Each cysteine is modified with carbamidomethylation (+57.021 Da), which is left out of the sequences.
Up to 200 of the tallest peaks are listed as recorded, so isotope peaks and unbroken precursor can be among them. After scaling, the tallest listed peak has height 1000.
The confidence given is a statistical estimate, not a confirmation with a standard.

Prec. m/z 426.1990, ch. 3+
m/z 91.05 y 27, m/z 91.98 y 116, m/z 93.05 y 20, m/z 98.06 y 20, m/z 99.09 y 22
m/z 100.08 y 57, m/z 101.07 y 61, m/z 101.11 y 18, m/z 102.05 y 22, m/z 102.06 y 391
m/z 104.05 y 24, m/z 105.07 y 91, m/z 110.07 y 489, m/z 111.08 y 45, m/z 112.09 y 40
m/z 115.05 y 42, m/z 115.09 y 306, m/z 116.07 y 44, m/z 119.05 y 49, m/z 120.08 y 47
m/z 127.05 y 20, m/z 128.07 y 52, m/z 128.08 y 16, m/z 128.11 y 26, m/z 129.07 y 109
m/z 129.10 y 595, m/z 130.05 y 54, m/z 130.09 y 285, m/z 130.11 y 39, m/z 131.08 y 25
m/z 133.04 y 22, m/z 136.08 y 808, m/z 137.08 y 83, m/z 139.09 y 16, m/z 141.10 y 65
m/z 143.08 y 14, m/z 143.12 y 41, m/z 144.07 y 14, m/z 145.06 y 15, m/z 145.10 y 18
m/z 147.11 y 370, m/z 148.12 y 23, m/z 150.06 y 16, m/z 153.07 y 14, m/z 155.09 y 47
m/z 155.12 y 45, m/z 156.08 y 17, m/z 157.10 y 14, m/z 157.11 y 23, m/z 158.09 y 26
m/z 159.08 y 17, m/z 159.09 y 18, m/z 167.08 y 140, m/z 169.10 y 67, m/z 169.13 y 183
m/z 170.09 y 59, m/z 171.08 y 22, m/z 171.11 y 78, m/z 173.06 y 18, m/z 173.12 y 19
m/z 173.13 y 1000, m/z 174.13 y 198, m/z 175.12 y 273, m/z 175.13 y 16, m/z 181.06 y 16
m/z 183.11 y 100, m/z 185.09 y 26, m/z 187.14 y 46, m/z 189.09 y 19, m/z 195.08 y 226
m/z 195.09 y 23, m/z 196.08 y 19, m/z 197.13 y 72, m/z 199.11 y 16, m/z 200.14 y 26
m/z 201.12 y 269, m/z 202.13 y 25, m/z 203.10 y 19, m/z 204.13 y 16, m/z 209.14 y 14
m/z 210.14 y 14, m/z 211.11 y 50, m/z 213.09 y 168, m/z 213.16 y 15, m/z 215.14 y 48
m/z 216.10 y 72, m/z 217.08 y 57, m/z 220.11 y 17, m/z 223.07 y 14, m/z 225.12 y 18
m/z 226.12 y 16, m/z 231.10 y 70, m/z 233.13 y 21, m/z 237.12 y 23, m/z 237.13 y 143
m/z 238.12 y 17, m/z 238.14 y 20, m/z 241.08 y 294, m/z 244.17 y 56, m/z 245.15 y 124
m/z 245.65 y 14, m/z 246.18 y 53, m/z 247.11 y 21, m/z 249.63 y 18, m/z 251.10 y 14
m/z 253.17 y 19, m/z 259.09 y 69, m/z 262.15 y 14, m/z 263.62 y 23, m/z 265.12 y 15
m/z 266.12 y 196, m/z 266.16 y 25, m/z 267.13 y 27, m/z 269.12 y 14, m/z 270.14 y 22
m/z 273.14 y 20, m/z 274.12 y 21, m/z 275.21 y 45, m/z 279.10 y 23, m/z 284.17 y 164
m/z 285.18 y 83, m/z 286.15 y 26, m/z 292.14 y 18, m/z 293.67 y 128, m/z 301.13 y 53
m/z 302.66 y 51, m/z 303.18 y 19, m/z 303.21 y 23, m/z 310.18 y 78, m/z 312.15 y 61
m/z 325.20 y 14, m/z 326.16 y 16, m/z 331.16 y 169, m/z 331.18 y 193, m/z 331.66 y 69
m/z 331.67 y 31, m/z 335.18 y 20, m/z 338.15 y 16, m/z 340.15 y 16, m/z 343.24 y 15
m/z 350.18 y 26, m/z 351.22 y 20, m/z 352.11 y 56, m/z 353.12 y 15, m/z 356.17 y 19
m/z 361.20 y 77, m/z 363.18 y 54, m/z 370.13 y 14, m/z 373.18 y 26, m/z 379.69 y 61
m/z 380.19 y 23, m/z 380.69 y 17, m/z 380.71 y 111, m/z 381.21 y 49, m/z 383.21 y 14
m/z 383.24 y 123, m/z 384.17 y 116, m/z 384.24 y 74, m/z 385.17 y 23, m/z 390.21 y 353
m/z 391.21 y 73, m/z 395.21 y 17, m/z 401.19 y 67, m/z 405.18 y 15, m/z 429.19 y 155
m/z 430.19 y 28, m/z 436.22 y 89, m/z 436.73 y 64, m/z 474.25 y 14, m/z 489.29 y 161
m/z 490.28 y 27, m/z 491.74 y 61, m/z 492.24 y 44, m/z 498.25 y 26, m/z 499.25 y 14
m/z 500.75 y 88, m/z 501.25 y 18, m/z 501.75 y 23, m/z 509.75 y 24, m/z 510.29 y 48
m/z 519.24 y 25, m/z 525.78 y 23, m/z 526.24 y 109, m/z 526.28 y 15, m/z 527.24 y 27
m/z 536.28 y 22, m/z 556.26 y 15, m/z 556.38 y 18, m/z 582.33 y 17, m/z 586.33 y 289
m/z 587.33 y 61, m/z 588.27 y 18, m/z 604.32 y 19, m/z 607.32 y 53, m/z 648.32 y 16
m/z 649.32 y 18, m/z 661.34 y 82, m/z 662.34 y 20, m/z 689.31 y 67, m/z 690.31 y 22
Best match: EEEEVGDWRK
Match probability: 0.99
Mods: none
Formula: C54H81N15O21
Backbone bonds with an ion: 7 of 9
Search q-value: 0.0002
Order not fixed by the main ion series: none
Interpreted peaks: y1 147.11, y2 303.21, y3 489.29, y3++ 245.15, y4 604.32, y4++ 302.66, y5 661.34, y5++ 331.18, y6++ 380.71, y8++ 509.75, b2 259.09, y1-H2O 129.10, y1-NH3 130.09, y7-H2O++ 436.22, y8-H2O++ 500.75, b2-H2O 241.08, b3-H2O 370.13, a1 102.06, a2 231.10, immonium K 101.11, immonium R-NH3 112.09, immonium W 159.09, y1-H2O iso1 130.11, y1 iso1 148.12, y3++ iso1 245.65, y5++ iso1 331.67, y6++ iso1 381.21, y7-H2O++ iso1 436.73, y8-H2O++ iso1 501.25, y5 iso1 662.34

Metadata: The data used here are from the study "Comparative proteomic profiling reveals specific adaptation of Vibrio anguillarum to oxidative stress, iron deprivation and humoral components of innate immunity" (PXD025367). Conditions of this sample: organism: Vibrio anguillarum. Protease: trypsin. The instrument was Q Exactive, and the fragmentation method was HCD.